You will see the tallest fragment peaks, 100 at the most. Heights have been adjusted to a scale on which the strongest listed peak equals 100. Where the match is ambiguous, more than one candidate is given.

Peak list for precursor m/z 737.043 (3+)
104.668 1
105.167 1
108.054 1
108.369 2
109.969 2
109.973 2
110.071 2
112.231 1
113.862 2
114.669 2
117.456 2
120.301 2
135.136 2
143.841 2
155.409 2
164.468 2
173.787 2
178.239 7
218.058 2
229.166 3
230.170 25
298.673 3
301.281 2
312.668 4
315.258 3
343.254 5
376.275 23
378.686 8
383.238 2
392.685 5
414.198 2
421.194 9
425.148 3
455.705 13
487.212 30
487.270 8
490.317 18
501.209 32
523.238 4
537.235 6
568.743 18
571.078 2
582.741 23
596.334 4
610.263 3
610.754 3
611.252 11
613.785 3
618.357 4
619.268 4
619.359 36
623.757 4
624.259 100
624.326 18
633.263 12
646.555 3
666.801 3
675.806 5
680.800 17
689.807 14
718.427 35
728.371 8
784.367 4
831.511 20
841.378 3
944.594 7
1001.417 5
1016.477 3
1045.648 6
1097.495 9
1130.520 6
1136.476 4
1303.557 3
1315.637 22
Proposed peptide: (tmt)-QEHC(cam)GC(cam)YTLLVENK(tmt)
Est. probability: 99%
Modifications: a TMT 6/10/11-plex tag on the N-terminus, carbamidomethylation on C4, carbamidomethylation on C6 and a TMT 6/10/11-plex tag on K14
Theoretical neutral mass: 2208.1073 Da
Share of listed intensity explained: 64%
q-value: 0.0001
Species: Felis catus
Precursor neutral mass: 2208.107 Da
Fragment annotation:
- 110.071: immonium H
- 218.058: int(C(cam)G)
- 230.170: intact tag
- 312.668: b3^2
- 376.275: y1
- 392.685: b4^2
- 421.194: b5^2
- 425.148: int(C(cam)YT)
- 487.270: b2
- 490.317: y2
- 501.209: b6^2
- 582.741: b7^2
- 596.334: a3
- 619.359: y3
- 624.259: b8-H2O^2
- 624.326: b3
- 633.263: b8^2
- 680.800: b9-H2O^2
- 689.807: b9^2
- 718.427: y4
- 831.511: y5
- 841.378: b5
- 944.594: y6
- 1001.417: b6
- 1045.648: y7

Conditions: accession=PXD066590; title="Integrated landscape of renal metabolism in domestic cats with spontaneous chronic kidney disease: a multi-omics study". The sample originates from Felis catus. Experimental condition: material: kidney medulla. Protein digestion was performed with trypsin. The mass spectrometer was Orbitrap Fusion Lumos.